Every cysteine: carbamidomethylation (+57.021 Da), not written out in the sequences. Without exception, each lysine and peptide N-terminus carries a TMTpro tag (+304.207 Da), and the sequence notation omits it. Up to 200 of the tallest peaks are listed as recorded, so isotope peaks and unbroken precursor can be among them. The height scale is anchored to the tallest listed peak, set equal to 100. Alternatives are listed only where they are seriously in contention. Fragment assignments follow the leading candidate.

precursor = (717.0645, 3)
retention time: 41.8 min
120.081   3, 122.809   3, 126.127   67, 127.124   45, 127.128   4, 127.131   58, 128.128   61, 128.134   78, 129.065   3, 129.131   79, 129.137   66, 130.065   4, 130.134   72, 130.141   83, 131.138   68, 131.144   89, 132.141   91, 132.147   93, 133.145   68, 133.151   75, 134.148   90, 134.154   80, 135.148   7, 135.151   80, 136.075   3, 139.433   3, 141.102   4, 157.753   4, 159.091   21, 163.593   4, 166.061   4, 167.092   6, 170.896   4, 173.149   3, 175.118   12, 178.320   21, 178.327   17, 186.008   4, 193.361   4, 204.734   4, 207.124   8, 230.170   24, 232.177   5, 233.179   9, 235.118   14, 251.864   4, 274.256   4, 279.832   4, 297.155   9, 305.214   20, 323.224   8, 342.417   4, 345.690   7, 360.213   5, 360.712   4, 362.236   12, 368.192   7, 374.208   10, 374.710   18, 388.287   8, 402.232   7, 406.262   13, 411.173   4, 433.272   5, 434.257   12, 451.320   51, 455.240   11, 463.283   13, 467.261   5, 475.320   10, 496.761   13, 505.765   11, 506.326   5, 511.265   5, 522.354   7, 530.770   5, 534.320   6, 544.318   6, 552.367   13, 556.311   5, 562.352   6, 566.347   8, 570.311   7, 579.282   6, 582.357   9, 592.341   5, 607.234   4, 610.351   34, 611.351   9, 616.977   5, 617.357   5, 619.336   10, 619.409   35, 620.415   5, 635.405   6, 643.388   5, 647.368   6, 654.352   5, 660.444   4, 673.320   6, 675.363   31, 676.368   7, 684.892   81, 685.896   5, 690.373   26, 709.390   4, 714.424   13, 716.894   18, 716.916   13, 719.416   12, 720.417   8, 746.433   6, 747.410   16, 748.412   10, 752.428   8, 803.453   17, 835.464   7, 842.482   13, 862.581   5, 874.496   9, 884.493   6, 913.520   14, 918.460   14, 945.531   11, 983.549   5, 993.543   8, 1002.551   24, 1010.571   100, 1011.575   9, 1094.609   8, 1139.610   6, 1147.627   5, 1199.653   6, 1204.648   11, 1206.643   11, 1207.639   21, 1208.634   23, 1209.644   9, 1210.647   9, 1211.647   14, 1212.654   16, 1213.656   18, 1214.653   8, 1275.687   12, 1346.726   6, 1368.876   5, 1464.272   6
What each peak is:
  175.118 y1
  544.318 y5
  643.388 y6
  714.424 y7
  842.482 y8
  913.520 y9
  1010.571 y10
  1147.627 y11
  1204.648 y12
  1275.687 y13
  1346.726 y14
  434.257 b1
  619.336 b3
  690.373 b4
  803.453 b5
  874.496 b6
  945.531 b7
  1002.551 b8
  1139.610 b9
  570.311 b9++
  654.352 b11++
  993.543 y10-NH3
  406.262 a1
  297.155 internal PAQ
  368.192 internal PAQA
  467.261 internal PAQAV
  305.214 intact tag
  126.127 reporter ion
  127.124 reporter ion
  127.128 reporter ion
  127.131 reporter ion
  128.128 reporter ion
  128.134 reporter ion
  129.131 reporter ion
  129.137 reporter ion
  130.134 reporter ion
  130.141 reporter ion
  131.138 reporter ion
  131.144 reporter ion
  132.141 reporter ion
  132.147 reporter ion
  133.145 reporter ion
  133.151 reporter ion
  134.148 reporter ion
  134.154 reporter ion
  135.148 reporter ion
  135.151 reporter ion
  1011.575 y10 isotope
Match: EANALAAGHPAQAVAINAR - confident
Chemical formula: C86[13C]7H154N28[15N]2O28
Theoretical neutral mass: 2148.1724 Da
Bond coverage: 14 of 18
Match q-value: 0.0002
Source protein: Spectrin beta chain, non-erythrocytic 2 (SPTBN2, O15020)
Protein's organism: Homo sapiens
Measured neutral mass: 2148.172 Da
Order not shown by the fragments: A2-N3, A15-A18

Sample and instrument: Organism(s): Homo sapiens. Sample details: strain: SK-N-BE(2)C; material: cells; medium: DMEM with 10% fetal bovine serum; mixed conditions: Regorafenib vs DMSO vehicle, DHODH shRNA knockdown vs LacZ control; fraction: fraction 7. Protease used: trypsin. Spectra from Orbitrap Fusion Lumos, fragmentation method HCD.